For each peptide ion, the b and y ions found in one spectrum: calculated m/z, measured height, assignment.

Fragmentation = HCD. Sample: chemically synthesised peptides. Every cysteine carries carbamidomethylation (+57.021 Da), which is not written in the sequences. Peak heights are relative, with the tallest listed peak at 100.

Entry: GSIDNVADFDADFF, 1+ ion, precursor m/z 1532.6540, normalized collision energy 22
586.283 36 b6
657.320 23 b7
761.314 11 y6
772.347 37 b8
876.341 23 y7
919.416 69 b9
947.378 44 y8
1034.443 41 b10
1046.447 11 y9
1105.480 52 b11
1220.507 100 b12
1367.575 95 b13

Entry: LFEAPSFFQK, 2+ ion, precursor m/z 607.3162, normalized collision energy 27
147.113 4 y1
261.160 61 b2
275.171 6 y2
377.200 10 y6++
390.202 29 b3
412.719 2 y7++
422.240 10 y3
461.239 9 b4
550.774 5 y9++
569.308 2 y4
656.340 6 y5
753.393 100 y6
824.430 52 y7
953.473 87 y8
1100.541 11 y9

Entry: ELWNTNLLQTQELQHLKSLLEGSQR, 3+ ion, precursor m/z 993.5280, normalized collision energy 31
175.119 51 y1
243.134 34 b2
429.213 14 b3
447.231 73 y4
576.274 31 y5
634.359 26 y11++
644.304 15 b5
689.358 44 y6
698.389 14 y12++
754.931 17 y13++
802.442 38 y7
819.452 18 y14++
883.481 19 y15++
889.474 100 y8
934.005 59 y16++
981.508 16 b16++
998.035 51 y17++
1017.569 79 y9
1054.577 91 y18++
1111.119 33 y19++
1130.653 69 y10
1168.140 42 y20++
1218.664 43 y21++
1266.677 20 b21++
1267.712 95 y11
1275.685 34 y22++
1368.725 13 y23++
1395.770 25 y12
1508.854 12 y13

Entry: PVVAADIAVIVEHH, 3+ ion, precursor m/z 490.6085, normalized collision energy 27
156.077 17 y1
197.128 26 b2
261.127 7 y4++
293.136 18 y2
296.197 14 b3
317.669 29 y5++
367.203 17 y6++
402.722 12 y7++
422.178 24 y3
438.271 9 b5
521.247 82 y4
552.296 6 y10++
553.298 81 b6
587.814 9 y11++
634.331 100 y5
637.349 33 y12++
666.382 42 b7
733.399 57 y6
737.419 62 b8
804.436 38 y7
836.488 21 b9

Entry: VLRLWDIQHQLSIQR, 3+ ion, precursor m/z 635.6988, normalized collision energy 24
175.119 14 y1
213.160 3 b2
303.178 5 y2
369.261 4 b3
372.722 2 y6++
392.229 6 b6++
416.262 5 y3
441.251 65 y7++
448.771 7 b7++
482.345 2 b4
503.294 32 y4
505.281 8 y8++
512.801 9 b8++
561.823 100 y9++
581.330 39 b9++
616.378 65 y5
619.336 7 y10++
645.359 77 b10++
668.424 3 b5
701.901 26 b11++
712.376 5 y11++
744.436 54 y6
768.918 5 y12++
783.451 63 b6
865.989 9 b14++
881.495 31 y7
896.535 14 b7
1009.554 4 y8
1024.594 33 b8
1161.653 3 b9

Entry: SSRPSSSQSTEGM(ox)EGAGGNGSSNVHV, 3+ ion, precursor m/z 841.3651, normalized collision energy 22
555.289 19 y5
596.265 25 b12++
669.783 28 b13++
689.321 15 b7
694.797 21 y15++
699.342 23 y7
734.304 40 b14++
762.815 22 b15++
798.334 72 b16++
813.385 16 y8
817.380 27 b8
826.844 15 b17++
870.406 27 y9
904.412 21 b9
912.377 25 b19++
927.428 100 y10
998.465 40 y11
1055.486 44 y12
1084.941 16 b23++
1096.461 18 y23++
1134.475 28 b24++
1134.502 28 b11
1184.529 29 y13

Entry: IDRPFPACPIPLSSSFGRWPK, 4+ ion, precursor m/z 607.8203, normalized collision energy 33
147.113 4 y1
229.118 2 b2
244.166 6 y2
315.174 2 b5++
363.700 6 b6++
385.219 6 b3
399.219 7 b7++
421.228 4 y11+++
439.238 1 y7++
479.234 7 b8++
482.754 2 y8++
491.273 1 y13+++
526.270 8 y9++
527.761 3 b9++
544.617 1 y14+++
582.812 4 y10++
584.303 1 b10++
629.341 24 b5
631.338 100 y11++
687.880 4 y12++
736.406 20 y13++
790.436 4 y6
797.430 32 b7
816.422 6 y14++
877.468 4 y7
957.461 16 b8
964.500 4 y8
1051.532 14 y9
1164.616 1 y10
1261.669 10 y11

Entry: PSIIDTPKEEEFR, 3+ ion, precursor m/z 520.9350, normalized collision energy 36
175.119 20 y1
185.092 36 b2
298.176 12 b3
322.187 30 y2
411.260 2 b4
419.209 12 y6++
451.230 15 y3
467.735 55 y7++
518.259 28 y8++
526.287 7 b5
575.772 11 y9++
580.273 30 y4
632.314 34 y10++
688.856 13 y11++
709.315 61 y5
724.388 2 b7
732.372 32 y12++
837.410 31 y6
934.463 100 y7
1035.510 26 y8
1150.537 40 y9
1263.622 15 y10